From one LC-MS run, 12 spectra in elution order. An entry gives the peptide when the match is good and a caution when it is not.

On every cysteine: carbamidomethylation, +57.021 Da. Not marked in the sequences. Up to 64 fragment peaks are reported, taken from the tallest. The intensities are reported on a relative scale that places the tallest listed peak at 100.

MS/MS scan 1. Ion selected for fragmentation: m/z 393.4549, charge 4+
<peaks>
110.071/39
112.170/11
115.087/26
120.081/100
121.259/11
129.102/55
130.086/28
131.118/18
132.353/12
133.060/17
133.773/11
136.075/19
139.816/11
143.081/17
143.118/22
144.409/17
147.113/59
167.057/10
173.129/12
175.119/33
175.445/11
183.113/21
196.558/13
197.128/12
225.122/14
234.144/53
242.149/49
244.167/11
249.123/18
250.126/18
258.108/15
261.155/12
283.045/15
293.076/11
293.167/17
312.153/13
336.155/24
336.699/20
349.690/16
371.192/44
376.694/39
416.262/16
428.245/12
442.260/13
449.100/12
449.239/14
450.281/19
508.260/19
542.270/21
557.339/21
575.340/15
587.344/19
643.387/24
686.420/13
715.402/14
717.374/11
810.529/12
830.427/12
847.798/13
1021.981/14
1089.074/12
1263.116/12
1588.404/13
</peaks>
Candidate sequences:
  LQEVEAADQHFRK (prob. 99%)
Labelled peaks: imm H (110.071) | imm F (120.081) | y1-H2O (129.102) | y1-NH3 (130.086) | y1 (147.113) | b2-NH3 (225.122) | b2 (242.149) | internal AAD (258.108) | y5-NH3²⁺ (349.690) | b3 (371.192) | y3 (450.281) | y9-H2O²⁺ (542.270) | y4 (587.344) | y5 (715.402) | y6 (830.427)

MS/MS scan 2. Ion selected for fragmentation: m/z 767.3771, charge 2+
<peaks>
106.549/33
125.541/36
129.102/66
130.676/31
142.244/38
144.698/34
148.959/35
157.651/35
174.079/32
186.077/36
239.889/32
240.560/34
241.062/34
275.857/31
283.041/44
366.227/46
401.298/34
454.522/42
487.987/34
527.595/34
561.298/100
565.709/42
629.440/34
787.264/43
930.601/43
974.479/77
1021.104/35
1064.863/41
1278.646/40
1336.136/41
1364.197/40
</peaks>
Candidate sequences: unassigned

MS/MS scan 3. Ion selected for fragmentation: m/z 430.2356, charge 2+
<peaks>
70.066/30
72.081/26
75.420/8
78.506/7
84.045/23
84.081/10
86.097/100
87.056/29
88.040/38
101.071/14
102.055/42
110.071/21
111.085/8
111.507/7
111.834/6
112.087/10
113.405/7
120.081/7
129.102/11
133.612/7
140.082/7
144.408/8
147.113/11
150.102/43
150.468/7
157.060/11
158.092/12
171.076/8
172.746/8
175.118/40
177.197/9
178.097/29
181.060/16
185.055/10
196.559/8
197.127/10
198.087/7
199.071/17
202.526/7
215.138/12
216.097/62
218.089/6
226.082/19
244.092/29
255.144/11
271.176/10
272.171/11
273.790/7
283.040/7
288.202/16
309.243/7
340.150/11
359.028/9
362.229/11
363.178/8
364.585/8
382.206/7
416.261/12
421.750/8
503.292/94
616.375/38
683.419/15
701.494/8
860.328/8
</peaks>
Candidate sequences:
  NELSQLR (prob. 90%)
Labelled peaks: imm E-H2O (84.045) | imm L/I (86.097) | a1 (87.056) | imm Q (101.071) | imm E (102.055) | imm R-NH3 (112.087) | y1-NH3 (158.092) | y1 (175.118) | a2 (216.097) | b2-H2O (226.082) | b2 (244.092) | y2-NH3 (271.176) | y2 (288.202) | b3-NH3 (340.150) | y3 (416.261) | y4 (503.292) | y5 (616.375)

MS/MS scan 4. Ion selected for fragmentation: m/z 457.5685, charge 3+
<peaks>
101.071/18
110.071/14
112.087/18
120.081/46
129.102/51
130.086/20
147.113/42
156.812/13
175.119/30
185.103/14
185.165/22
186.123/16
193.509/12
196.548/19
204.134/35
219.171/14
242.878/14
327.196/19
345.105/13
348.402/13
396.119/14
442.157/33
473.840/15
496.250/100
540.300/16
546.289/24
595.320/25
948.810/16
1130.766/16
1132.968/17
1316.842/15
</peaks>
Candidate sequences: unidentified

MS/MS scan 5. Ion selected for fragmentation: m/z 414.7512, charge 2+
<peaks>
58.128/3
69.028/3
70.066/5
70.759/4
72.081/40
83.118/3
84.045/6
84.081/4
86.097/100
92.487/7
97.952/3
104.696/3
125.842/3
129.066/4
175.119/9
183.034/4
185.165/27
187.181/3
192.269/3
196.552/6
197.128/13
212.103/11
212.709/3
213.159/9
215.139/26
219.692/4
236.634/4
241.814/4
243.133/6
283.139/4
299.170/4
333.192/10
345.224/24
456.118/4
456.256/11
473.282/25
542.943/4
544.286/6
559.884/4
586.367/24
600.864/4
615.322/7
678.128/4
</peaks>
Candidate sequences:
  EIIQGLR (prob. 65%)
Labelled peaks: imm E-H2O (84.045) | imm L/I (86.097) | y1 (175.119) | a2 (215.139) | b2 (243.133) | internal IQG (299.170) | y3 (345.224) | y4-NH3 (456.256) | y4 (473.282) | y5 (586.367)

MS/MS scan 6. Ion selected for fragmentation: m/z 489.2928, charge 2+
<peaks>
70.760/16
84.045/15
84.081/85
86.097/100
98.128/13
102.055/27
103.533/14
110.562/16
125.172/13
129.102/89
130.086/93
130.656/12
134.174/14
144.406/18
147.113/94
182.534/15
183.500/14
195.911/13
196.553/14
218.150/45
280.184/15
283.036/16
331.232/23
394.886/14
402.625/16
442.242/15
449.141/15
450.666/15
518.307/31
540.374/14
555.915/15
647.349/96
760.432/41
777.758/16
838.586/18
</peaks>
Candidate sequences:
  RFTIELAK (prob. 75%)
Labelled peaks: imm E-H2O (84.045) | imm K-NH3 (84.081) | imm L/I (86.097) | imm E (102.055) | y1-H2O (129.102) | y1-NH3 (130.086) | y1 (147.113) | y2 (218.150) | y3 (331.232) | b4 (518.307) | b5 (647.349) | b6 (760.432)

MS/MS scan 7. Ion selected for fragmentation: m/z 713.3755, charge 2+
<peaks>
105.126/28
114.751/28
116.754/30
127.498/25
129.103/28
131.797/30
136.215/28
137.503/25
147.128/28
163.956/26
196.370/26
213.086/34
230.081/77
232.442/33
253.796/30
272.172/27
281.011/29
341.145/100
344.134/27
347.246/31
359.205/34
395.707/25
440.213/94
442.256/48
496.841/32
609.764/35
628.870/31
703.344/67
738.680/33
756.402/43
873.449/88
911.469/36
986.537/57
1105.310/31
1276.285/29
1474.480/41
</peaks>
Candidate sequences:
  EISPKDSPRGSPR (prob. 65%)
Labelled peaks: y2 (272.172) | y3 (359.205) | y7 (756.402)

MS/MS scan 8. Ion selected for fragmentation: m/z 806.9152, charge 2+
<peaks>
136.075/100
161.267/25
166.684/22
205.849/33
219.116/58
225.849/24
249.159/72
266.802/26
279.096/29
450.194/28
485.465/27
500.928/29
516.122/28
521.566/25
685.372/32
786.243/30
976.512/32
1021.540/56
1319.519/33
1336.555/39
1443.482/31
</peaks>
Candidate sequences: not identified

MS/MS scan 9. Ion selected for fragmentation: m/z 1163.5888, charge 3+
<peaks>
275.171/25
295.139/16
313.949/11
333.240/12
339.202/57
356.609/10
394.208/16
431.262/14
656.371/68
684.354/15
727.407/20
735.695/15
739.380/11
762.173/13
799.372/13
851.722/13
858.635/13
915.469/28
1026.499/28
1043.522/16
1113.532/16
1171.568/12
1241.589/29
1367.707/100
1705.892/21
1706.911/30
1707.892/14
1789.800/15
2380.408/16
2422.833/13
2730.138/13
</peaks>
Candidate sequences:
  SQPLQNMGGSLQPQSVMPLQPVQQGMAPQGVGAK (prob. 90%)
Labelled peaks: y3 (275.171) | b3-H2O (295.139) | internal QPL (339.202) | y5 (431.262) | y7 (656.371) | y14²⁺ (684.354) | y8 (727.407) | b7 (799.372) | y10 (915.469) | y11-NH3 (1026.499) | y11 (1043.522) | b11 (1113.532) | b12 (1241.589) | y14 (1367.707) | y17 (1705.892)

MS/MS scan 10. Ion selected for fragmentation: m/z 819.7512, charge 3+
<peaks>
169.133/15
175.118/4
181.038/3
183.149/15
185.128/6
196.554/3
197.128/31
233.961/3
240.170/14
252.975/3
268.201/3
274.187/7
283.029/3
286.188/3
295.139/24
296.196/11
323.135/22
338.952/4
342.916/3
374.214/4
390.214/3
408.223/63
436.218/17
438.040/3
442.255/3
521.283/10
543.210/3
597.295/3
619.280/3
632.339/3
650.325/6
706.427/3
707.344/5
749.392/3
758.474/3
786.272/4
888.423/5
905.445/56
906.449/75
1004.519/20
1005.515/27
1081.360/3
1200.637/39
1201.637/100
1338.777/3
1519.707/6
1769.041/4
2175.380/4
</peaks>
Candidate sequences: no confident match

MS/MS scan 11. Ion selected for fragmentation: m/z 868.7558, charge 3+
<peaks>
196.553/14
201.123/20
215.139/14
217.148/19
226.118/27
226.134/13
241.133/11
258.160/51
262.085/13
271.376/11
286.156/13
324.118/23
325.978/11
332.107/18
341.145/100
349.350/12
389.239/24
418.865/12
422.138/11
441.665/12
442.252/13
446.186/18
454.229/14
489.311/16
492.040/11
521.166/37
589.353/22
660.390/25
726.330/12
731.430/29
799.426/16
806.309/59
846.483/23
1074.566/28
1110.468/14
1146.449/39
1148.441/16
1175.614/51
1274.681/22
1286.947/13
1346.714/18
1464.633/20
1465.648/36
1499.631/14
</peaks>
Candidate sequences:
  WVCTSGDPQDLAVTDDIAATVLEK (prob. 90%)
Labelled peaks: a2 (258.160) | b2 (286.156) | internal TDD (332.107) | internal DPQ (341.145) | y3 (389.239) | b3 (446.186) | internal PQDL (454.229) | y5 (589.353) | y6 (660.390) | y7 (731.430) | b7 (806.309) | y10 (1074.566) | b10 (1146.449) | y11 (1175.614) | y12 (1274.681)

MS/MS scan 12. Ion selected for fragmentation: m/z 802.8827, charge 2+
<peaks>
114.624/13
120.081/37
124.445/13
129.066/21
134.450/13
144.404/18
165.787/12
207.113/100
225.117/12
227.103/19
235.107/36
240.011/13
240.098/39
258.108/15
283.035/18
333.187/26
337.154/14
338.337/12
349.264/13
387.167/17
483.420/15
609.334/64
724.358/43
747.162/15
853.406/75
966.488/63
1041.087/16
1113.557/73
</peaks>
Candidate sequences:
  SFEQFLEDYLTGR (prob. 99%)
Labelled peaks: imm F (120.081) | a2 (207.113) | b2 (235.107) | internal EQ-H2O (240.098) | internal EQ (258.108) | y3 (333.187) | y5 (609.334) | y6 (724.358) | y7 (853.406) | y8 (966.488) | y9 (1113.557)

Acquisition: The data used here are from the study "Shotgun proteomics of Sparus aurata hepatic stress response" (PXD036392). The sample material stems from Sparus aurata. The sample: material: liver; trial: hypoxia; time: 48 h. The proteins had been digested by trypsin. Mass spectrometer: Q Exactive.